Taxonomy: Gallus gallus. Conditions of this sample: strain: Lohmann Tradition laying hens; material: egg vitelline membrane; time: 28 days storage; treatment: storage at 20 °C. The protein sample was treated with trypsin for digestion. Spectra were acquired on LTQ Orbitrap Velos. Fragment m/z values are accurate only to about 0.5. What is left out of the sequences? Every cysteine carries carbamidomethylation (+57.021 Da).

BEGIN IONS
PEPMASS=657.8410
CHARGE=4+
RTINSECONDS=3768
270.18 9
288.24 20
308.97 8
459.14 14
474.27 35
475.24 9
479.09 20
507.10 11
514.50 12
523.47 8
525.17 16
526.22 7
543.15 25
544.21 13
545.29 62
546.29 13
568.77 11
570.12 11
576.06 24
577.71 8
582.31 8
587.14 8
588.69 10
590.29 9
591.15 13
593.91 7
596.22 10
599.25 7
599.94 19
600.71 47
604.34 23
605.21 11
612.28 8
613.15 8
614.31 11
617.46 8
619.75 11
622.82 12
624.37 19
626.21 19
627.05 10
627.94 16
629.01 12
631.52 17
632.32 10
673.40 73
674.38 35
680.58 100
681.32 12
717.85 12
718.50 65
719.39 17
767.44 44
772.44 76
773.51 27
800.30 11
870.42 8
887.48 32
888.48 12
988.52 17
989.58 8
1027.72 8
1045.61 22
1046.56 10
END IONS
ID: unknown
Measured neutral mass: 2627.335 Da